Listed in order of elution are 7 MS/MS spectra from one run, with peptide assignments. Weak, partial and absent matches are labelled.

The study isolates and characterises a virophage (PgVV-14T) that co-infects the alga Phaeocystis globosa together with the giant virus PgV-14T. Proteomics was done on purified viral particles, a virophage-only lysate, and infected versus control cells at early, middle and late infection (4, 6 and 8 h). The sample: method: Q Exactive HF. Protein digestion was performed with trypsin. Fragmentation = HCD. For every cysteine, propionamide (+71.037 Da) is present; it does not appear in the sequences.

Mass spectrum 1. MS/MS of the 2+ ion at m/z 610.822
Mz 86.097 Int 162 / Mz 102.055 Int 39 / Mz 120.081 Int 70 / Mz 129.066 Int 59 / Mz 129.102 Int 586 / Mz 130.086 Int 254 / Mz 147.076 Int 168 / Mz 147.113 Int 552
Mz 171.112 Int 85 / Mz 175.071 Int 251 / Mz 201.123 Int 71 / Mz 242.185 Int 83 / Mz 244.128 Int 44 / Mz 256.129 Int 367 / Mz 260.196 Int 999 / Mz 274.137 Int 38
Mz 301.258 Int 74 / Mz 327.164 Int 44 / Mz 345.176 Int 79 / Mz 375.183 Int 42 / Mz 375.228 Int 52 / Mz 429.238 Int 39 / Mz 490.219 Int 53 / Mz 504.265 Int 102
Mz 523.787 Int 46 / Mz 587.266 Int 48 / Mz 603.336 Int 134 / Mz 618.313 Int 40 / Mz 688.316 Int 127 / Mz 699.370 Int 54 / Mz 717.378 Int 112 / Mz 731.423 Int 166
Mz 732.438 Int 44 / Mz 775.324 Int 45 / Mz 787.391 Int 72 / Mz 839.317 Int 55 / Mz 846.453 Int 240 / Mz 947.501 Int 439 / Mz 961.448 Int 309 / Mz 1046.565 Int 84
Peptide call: none found

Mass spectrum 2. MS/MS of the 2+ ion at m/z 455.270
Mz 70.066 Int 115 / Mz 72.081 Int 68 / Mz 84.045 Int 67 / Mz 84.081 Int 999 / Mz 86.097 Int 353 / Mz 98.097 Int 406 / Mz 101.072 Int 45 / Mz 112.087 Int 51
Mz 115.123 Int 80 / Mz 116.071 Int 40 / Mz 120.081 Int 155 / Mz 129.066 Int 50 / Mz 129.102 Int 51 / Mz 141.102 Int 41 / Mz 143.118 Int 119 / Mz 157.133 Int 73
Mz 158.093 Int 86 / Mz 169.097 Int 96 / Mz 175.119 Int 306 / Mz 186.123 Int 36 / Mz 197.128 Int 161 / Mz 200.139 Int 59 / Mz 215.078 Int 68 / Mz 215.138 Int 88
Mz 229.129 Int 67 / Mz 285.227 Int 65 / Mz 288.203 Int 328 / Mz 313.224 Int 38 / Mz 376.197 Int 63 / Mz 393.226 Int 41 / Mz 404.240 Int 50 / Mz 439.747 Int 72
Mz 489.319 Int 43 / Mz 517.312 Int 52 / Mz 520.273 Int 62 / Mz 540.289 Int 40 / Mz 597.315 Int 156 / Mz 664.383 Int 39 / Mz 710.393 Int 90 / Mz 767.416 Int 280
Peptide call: K(+14.02)GLGFFAR (90%)
Fragment assignments:
Mz 70.066 Int 115 unknown / Mz 72.081 Int 68 unknown / Mz 84.045 Int 67 unknown / Mz 84.081 Int 999 unknown / Mz 86.097 Int 353 L/I immonium / Mz 98.097 Int 406 unknown / Mz 101.072 Int 45 unknown / Mz 112.087 Int 51 R-NH3 immonium
Mz 115.123 Int 80 a1 / Mz 116.071 Int 40 unknown / Mz 120.081 Int 155 F immonium / Mz 129.066 Int 50 unknown / Mz 129.102 Int 51 unknown / Mz 141.102 Int 41 unknown / Mz 143.118 Int 119 unknown / Mz 157.133 Int 73 unknown
Mz 158.093 Int 86 y1-NH3 / Mz 169.097 Int 96 unknown / Mz 175.119 Int 306 y1 / Mz 186.123 Int 36 unknown / Mz 197.128 Int 161 unknown / Mz 200.139 Int 59 b2 / Mz 215.078 Int 68 unknown / Mz 215.138 Int 88 unknown
Mz 229.129 Int 67 y2-NH3 / Mz 285.227 Int 65 a3 / Mz 288.203 Int 328 unknown / Mz 313.224 Int 38 b3 / Mz 376.197 Int 63 y3-NH3 / Mz 393.226 Int 41 y3 / Mz 404.240 Int 50 unknown / Mz 439.747 Int 72 unknown
Mz 489.319 Int 43 a5 / Mz 517.312 Int 52 b5 / Mz 520.273 Int 62 unknown / Mz 540.289 Int 40 y4 / Mz 597.315 Int 156 y5 / Mz 664.383 Int 39 b6 / Mz 710.393 Int 90 y6 / Mz 767.416 Int 280 y7

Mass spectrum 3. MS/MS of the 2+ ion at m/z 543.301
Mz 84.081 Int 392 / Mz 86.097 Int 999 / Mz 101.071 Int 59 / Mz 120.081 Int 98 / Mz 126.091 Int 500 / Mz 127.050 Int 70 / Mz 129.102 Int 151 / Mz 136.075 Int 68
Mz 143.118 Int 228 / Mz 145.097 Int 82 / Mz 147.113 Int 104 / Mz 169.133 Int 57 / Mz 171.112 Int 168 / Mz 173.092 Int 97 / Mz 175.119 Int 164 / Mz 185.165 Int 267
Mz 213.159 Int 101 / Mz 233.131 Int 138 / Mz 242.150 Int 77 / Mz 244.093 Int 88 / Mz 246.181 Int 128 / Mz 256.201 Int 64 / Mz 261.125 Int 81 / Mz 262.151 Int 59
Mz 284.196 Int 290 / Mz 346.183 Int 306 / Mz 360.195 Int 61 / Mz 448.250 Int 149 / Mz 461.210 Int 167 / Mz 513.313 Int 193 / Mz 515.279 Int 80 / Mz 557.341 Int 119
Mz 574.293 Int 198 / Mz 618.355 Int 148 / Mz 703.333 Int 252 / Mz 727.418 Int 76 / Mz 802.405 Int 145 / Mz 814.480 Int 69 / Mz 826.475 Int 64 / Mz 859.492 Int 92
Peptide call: GLLVEIN(+0.98)NGR (95%)
Fragment assignments:
Mz 84.081 Int 392 unknown / Mz 86.097 Int 999 L/I immonium / Mz 101.071 Int 59 unknown / Mz 120.081 Int 98 unknown / Mz 126.091 Int 500 unknown / Mz 127.050 Int 70 unknown / Mz 129.102 Int 151 unknown / Mz 136.075 Int 68 unknown
Mz 143.118 Int 228 a2 / Mz 145.097 Int 82 unknown / Mz 147.113 Int 104 unknown / Mz 169.133 Int 57 unknown / Mz 171.112 Int 168 b2 / Mz 173.092 Int 97 unknown / Mz 175.119 Int 164 y1 / Mz 185.165 Int 267 int(LV-CO)
Mz 213.159 Int 101 int(LV) / Mz 233.131 Int 138 unknown / Mz 242.150 Int 77 unknown / Mz 244.093 Int 88 unknown / Mz 246.181 Int 128 unknown / Mz 256.201 Int 64 a3 / Mz 261.125 Int 81 unknown / Mz 262.151 Int 59 unknown
Mz 284.196 Int 290 b3 / Mz 346.183 Int 306 y3 / Mz 360.195 Int 61 unknown / Mz 448.250 Int 149 unknown / Mz 461.210 Int 167 y4 / Mz 513.313 Int 193 unknown / Mz 515.279 Int 80 unknown / Mz 557.341 Int 119 unknown
Mz 574.293 Int 198 y5 / Mz 618.355 Int 148 unknown / Mz 703.333 Int 252 y6 / Mz 727.418 Int 76 unknown / Mz 802.405 Int 145 y7 / Mz 814.480 Int 69 unknown / Mz 826.475 Int 64 unknown / Mz 859.492 Int 92 unknown

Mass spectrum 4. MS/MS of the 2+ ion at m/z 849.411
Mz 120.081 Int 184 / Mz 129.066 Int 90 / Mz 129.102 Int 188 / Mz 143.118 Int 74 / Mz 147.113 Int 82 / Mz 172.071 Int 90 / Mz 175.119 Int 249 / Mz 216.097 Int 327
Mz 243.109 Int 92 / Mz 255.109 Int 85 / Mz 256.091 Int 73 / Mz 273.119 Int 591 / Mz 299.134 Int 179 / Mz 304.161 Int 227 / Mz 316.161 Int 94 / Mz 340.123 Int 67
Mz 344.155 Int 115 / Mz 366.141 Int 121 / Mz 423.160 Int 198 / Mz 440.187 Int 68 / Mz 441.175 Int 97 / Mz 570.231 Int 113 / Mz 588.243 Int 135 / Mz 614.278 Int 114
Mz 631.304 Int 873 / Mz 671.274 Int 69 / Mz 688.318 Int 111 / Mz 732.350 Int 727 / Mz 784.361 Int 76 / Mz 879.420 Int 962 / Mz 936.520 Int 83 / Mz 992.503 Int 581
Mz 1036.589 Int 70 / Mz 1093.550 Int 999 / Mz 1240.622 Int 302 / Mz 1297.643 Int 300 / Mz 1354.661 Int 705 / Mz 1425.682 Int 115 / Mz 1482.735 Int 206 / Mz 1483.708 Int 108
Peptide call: TNGAGGFTLFTPSE(+14.02)ER (80%)
Fragment assignments:
Mz 120.081 Int 184 F immonium / Mz 129.066 Int 90 int(GA) / Mz 129.102 Int 188 unknown / Mz 143.118 Int 74 unknown / Mz 147.113 Int 82 unknown / Mz 172.071 Int 90 int(NG) / Mz 175.119 Int 249 y1 / Mz 216.097 Int 327 b2
Mz 243.109 Int 92 int(NGA) / Mz 255.109 Int 85 b3-H2O / Mz 256.091 Int 73 b3-NH3 / Mz 273.119 Int 591 b3 / Mz 299.134 Int 179 unknown / Mz 304.161 Int 227 y2 / Mz 316.161 Int 94 a4 / Mz 340.123 Int 67 unknown
Mz 344.155 Int 115 b4 / Mz 366.141 Int 121 unknown / Mz 423.160 Int 198 unknown / Mz 440.187 Int 68 b6-H2O / Mz 441.175 Int 97 b6-NH3 / Mz 570.231 Int 113 unknown / Mz 588.243 Int 135 b7-NH3 / Mz 614.278 Int 114 y5-NH3
Mz 631.304 Int 873 y5 / Mz 671.274 Int 69 unknown / Mz 688.318 Int 111 unknown / Mz 732.350 Int 727 y6 / Mz 784.361 Int 76 unknown / Mz 879.420 Int 962 y7 / Mz 936.520 Int 83 unknown / Mz 992.503 Int 581 y8
Mz 1036.589 Int 70 unknown / Mz 1093.550 Int 999 y9 / Mz 1240.622 Int 302 y10 / Mz 1297.643 Int 300 y11 / Mz 1354.661 Int 705 y12 / Mz 1425.682 Int 115 unknown / Mz 1482.735 Int 206 unknown / Mz 1483.708 Int 108 unknown

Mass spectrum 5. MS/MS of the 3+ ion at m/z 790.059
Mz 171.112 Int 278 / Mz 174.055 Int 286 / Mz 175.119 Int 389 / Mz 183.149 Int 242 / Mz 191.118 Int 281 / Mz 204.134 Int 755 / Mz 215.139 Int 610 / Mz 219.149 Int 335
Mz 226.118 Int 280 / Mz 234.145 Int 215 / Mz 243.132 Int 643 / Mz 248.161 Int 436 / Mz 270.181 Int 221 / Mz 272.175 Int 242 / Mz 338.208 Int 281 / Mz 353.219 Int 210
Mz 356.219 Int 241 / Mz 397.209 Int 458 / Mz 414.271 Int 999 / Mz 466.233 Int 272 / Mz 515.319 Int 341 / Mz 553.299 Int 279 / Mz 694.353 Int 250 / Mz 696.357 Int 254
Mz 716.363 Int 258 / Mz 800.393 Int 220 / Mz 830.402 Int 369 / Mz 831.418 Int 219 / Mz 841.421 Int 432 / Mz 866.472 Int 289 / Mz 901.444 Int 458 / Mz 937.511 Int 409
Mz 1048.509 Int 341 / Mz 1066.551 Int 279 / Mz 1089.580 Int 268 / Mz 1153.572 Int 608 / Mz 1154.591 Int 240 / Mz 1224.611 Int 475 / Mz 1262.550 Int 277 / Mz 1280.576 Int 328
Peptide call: IGINKPYQSTW(+31.99)FANYGVYSK (35%)
Fragment assignments:
Mz 171.112 Int 278 b2 / Mz 174.055 Int 286 unknown / Mz 175.119 Int 389 unknown / Mz 183.149 Int 242 unknown / Mz 191.118 Int 281 unknown / Mz 204.134 Int 755 unknown / Mz 215.139 Int 610 unknown / Mz 219.149 Int 335 unknown
Mz 226.118 Int 280 unknown / Mz 234.145 Int 215 y2 / Mz 243.132 Int 643 unknown / Mz 248.161 Int 436 unknown / Mz 270.181 Int 221 unknown / Mz 272.175 Int 242 unknown / Mz 338.208 Int 281 unknown / Mz 353.219 Int 210 unknown
Mz 356.219 Int 241 unknown / Mz 397.209 Int 458 y3 / Mz 414.271 Int 999 unknown / Mz 466.233 Int 272 unknown / Mz 515.319 Int 341 unknown / Mz 553.299 Int 279 y5 / Mz 694.353 Int 250 unknown / Mz 696.357 Int 254 unknown
Mz 716.363 Int 258 y6 / Mz 800.393 Int 220 unknown / Mz 830.402 Int 369 y7 / Mz 831.418 Int 219 unknown / Mz 841.421 Int 432 unknown / Mz 866.472 Int 289 unknown / Mz 901.444 Int 458 y8 / Mz 937.511 Int 409 unknown
Mz 1048.509 Int 341 y9 / Mz 1066.551 Int 279 unknown / Mz 1089.580 Int 268 unknown / Mz 1153.572 Int 608 unknown / Mz 1154.591 Int 240 unknown / Mz 1224.611 Int 475 unknown / Mz 1262.550 Int 277 unknown / Mz 1280.576 Int 328 unknown

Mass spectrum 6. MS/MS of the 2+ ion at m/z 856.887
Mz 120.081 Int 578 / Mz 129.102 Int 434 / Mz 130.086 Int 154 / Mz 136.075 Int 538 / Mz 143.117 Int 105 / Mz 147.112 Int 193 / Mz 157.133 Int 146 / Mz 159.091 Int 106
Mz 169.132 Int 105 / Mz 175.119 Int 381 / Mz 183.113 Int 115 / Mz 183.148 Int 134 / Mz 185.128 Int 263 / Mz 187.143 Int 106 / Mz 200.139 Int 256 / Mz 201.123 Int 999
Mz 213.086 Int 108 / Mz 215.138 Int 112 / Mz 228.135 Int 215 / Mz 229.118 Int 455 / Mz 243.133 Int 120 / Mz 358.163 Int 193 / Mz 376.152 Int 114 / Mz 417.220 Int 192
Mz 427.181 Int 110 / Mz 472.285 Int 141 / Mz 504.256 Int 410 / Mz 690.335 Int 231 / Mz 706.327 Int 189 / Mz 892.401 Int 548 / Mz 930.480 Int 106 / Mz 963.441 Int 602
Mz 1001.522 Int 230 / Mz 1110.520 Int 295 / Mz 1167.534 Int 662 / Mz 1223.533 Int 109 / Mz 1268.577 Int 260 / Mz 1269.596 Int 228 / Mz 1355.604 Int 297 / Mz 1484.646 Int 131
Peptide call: DIESTGFAWW(+15.99)SGNAR (45%); else DIESTGFAW(+15.99)WSGNAR (25%)
Fragment assignments (best match):
Mz 120.081 Int 578 F immonium / Mz 129.102 Int 434 unknown / Mz 130.086 Int 154 unknown / Mz 136.075 Int 538 unknown / Mz 143.117 Int 105 unknown / Mz 147.112 Int 193 unknown / Mz 157.133 Int 146 unknown / Mz 159.091 Int 106 W immonium
Mz 169.132 Int 105 unknown / Mz 175.119 Int 381 y1 / Mz 183.113 Int 115 unknown / Mz 183.148 Int 134 unknown / Mz 185.128 Int 263 unknown / Mz 187.143 Int 106 unknown / Mz 200.139 Int 256 unknown / Mz 201.123 Int 999 a2
Mz 213.086 Int 108 unknown / Mz 215.138 Int 112 int(IE-CO) / Mz 228.135 Int 215 unknown / Mz 229.118 Int 455 b2 / Mz 243.133 Int 120 int(IE) / Mz 358.163 Int 193 b3 / Mz 376.152 Int 114 unknown / Mz 417.220 Int 192 y4
Mz 427.181 Int 110 b4-H2O / Mz 472.285 Int 141 unknown / Mz 504.256 Int 410 y5 / Mz 690.335 Int 231 unknown / Mz 706.327 Int 189 y6 / Mz 892.401 Int 548 y7 / Mz 930.480 Int 106 unknown / Mz 963.441 Int 602 y8
Mz 1001.522 Int 230 unknown / Mz 1110.520 Int 295 y9 / Mz 1167.534 Int 662 y10 / Mz 1223.533 Int 109 unknown / Mz 1268.577 Int 260 y11 / Mz 1269.596 Int 228 unknown / Mz 1355.604 Int 297 y12 / Mz 1484.646 Int 131 y13

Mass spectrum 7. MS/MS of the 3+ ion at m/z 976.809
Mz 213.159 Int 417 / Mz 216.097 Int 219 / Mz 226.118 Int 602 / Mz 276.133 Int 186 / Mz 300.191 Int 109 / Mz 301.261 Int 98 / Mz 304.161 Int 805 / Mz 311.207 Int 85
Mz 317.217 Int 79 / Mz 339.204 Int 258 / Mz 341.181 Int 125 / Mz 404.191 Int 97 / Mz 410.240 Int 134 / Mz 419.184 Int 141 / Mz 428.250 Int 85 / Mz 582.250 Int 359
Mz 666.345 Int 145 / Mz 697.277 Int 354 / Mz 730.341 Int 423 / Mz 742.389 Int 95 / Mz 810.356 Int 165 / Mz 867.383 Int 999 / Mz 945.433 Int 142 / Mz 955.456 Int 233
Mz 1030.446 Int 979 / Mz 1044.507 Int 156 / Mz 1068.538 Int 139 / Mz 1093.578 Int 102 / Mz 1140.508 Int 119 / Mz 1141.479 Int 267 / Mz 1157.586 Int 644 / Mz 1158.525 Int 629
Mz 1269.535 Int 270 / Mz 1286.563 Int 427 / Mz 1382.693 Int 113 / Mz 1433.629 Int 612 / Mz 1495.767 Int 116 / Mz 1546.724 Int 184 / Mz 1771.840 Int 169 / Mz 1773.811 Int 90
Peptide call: unidentified